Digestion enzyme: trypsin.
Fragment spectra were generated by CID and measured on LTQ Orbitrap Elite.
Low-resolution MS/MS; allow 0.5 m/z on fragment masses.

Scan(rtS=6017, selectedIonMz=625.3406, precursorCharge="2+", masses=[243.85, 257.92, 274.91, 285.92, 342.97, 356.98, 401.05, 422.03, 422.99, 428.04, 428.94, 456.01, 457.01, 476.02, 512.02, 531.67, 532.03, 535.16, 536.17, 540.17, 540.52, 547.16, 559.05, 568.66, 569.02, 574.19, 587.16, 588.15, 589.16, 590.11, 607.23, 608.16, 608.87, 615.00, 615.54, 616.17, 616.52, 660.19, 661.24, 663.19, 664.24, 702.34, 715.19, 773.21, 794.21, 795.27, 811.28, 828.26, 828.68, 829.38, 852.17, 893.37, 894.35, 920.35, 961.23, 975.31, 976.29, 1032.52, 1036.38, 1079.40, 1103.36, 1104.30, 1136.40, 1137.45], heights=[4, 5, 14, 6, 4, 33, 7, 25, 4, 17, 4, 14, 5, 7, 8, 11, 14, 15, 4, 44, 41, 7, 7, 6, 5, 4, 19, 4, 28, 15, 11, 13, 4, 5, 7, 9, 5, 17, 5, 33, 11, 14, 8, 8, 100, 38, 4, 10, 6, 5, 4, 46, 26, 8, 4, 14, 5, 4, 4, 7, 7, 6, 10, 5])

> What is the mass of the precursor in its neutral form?
Subtract 1.00728 from the m/z and multiply the result by 2: 1248.667 Da.

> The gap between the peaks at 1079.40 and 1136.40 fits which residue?
Between the peaks lies a gap of 57.00, matching glycine (G), for which the residue mass is 57.02.

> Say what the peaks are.
794.21 y(7), 893.37 y(8), 540.17 y(9)^2+, 795.27 y(7) M+1, 663.19 y(6), 356.98 b(3), 894.35 y(8) M+1, 422.03 y(4), 587.16 b(5), 428.04 a(4), 535.16 y(5), 975.31 b(8), 456.01 b(4), 274.91 y(3), 664.24 y(6) M+1, 1136.40 y(10), 828.26 b(7), 616.17 precursor-H2O^2+, 715.19 b(6), 1103.36 b(10), 1079.40 y(9), 568.66 y(10)^2+, 976.29 b(8) M+1, 257.92 y(3)-NH3, 569.02 b(5)-H2O, 457.01 b(4) M+1, 1137.45 y(10) M+1, 422.99 y(4) M+1, 588.15 b(5) M+1, 536.17 y(5) M+1, 811.28 b(7)-NH3

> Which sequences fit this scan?
LGWVMQLFGAK
Confidence: 0.99

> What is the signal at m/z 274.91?
m/z 274.91 represents y(3), namely the last 3 residues (GAK), charge 1+.

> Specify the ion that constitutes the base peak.
mz=794.21; ion=y(7); description=the last 7 residues (MQLFGAK), charge 1+

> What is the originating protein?
Sugar ABC transporter permease (A4A59_23010, A0A154IFE8, Rhizobium leguminosarum), residues 190 to 200 (shared; other genes: 14).

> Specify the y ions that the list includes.
y3, y4, y5, y6, y7, y8, y9 and y10.